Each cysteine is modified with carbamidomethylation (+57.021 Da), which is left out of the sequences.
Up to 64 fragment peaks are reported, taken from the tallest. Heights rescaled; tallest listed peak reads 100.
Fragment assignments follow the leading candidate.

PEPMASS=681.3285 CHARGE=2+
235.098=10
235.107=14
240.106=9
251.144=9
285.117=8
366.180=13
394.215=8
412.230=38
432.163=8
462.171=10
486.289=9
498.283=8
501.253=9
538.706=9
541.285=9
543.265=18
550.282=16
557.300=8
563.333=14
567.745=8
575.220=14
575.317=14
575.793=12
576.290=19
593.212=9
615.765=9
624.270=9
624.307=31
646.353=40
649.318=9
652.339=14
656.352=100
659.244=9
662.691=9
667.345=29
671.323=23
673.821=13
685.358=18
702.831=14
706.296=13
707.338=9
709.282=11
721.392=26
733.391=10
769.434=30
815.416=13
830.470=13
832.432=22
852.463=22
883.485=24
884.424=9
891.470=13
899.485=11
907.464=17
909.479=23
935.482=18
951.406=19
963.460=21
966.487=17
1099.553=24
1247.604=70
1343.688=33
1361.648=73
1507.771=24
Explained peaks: 656.352 y6; 1361.648 parent; 412.230 y4; 769.434 y7; 883.485 y8; 1099.553 y10; 543.265 y5; 550.282 y10²⁺; 575.220 b5-H2O; 235.107 a2; 706.296 b6; 593.212 b5; 541.285 y10-H2O²⁺; 394.215 y4-H2O
Matches:
1. DFSENILMHAGK (99%)
Modified residues: none; Precursor mass error: -1.5 ppm; Source protein: Coagulation factor X-like (prozb, A0A8C9ZCM0); Location: 327-338; Precursor neutral mass: 1360.642 Da

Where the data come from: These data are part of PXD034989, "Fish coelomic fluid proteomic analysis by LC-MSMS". The digesting enzyme was trypsin. Mass spectrometer used: timsTOF Pro.